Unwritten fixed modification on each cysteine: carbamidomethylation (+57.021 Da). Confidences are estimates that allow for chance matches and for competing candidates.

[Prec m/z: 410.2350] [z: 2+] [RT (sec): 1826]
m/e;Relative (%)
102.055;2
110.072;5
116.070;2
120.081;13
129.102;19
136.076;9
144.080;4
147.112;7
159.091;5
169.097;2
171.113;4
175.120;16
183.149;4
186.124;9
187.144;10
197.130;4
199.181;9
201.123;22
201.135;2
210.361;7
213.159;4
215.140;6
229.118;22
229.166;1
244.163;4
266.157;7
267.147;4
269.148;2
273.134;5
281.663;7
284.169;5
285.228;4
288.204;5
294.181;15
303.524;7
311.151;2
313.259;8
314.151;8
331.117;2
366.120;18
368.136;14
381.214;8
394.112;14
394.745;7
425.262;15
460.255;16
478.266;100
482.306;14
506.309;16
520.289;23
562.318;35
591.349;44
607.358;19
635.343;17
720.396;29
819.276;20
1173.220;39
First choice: VEIPSFK
ID confidence: near certain
Mods: none
Elemental formula: C39H62N8O11
Error: +2.0 ppm
Intensity explained: 41%
Species: Chlamydomonas reinhardtii
Neutral mass: 818.455 Da
Assigned peaks:
478.27	y4
591.35	y5
720.40	y6
229.12	b2
201.12	a2
129.10	y1-H2O
460.26	y4-H2O
294.18	y2
120.08	imm(F)
381.21	y3
147.11	y1
102.06	imm(E)

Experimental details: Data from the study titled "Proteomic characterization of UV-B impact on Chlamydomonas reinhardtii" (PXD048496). Sample origin: Chlamydomonas reinhardtii. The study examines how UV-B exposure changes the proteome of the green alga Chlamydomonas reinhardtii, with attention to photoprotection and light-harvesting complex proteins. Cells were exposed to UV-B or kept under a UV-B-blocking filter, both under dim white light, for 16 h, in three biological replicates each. Sample conditions: material: cells, membrane-enriched pellet; treatment: control (UV-B blocked); time: 16 h; medium: High Salt Medium. Digest: trypsin. Instrument for these spectra: Q Exactive HF.